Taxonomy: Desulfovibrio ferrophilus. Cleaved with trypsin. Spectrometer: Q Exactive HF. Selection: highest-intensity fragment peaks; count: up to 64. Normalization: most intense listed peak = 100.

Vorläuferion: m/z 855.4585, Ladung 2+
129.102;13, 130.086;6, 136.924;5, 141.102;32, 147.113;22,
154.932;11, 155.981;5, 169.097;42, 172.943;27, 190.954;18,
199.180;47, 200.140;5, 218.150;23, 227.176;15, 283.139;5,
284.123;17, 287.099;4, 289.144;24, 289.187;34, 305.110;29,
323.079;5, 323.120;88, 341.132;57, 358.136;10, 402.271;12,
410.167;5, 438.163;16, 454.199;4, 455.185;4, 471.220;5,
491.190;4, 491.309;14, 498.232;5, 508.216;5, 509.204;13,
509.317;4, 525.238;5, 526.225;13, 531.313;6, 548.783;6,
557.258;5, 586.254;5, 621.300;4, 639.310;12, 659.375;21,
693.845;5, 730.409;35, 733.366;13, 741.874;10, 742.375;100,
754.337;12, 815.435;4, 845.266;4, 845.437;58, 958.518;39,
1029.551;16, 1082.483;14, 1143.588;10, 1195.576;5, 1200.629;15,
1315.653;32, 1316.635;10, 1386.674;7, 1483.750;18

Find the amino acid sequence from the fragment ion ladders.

For precursor m/z 855.4585 and charge 2+: neutral mass 1708.902 Da.

y series (read from the C-terminus; start 19.018, water plus a proton):
y1 147.113: +128.095 = K
y2 218.150: +71.037 = A
y3 289.187: +71.037 = A
y4 402.271: +113.084 = L/I
y5 531.313: +129.042 = E
y(n) 659.375: +128.062 = a mass that would fit Q, or A + G
y(n) 730.409: +71.034 = A
y(n) 845.437: +115.028 = D
y(n) 958.518: +113.081 = L/I
y(n) 1029.551: +71.033 = A
y(n) 1143.588: +114.037 = N
y(n) 1200.629: +57.041 = G
y(n) 1315.653: +115.024 = possibly D
y(n) 1386.674: +71.021 = A
Subtract the last y ion from the whole peptide (MH+): 323.24 = a gap of unknown composition

Putting the steps together: [323.24]A[115.024]GNALDA[128.062]ELAAK. This is not a full sequence. L stands for leucine or isoleucine, which have the same mass.

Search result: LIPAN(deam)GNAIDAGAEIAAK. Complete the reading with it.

LIP accounts for the 323.24 gap (calc. 323.221).
N(deam) accounts for the 115.024 gap (calc. 115.027).
GA accounts for the 128.062 gap (calc. 128.059).
The whole peptide comes to 1708.900 Da, against 1708.902 measured.

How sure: 99%
Explained peaks:
ion	m/z
y1	147.11
y2	218.15
y3	289.19
y4	402.27
y5	531.31
y7	659.38
y8	730.41
y9	845.44
y10	958.52
y11	1029.55
y12	1143.59
y13	1200.63
y14	1315.65
y15	1386.67
y15++	693.85
y16	1483.75
y16++	742.38
b2	227.18
y1-H2O	129.10
y1-NH3	130.09
y2-H2O	200.14
y16-H2O++	733.37
a2	199.18
int. PA-CO	141.10
int. PA	169.10
int. PAN(deam)	284.12
int. N(deam)GN	287.10
int. AN(deam)GN	358.14
int. PAN(deam)GN	455.19
int. PAN(deam)GNA	526.23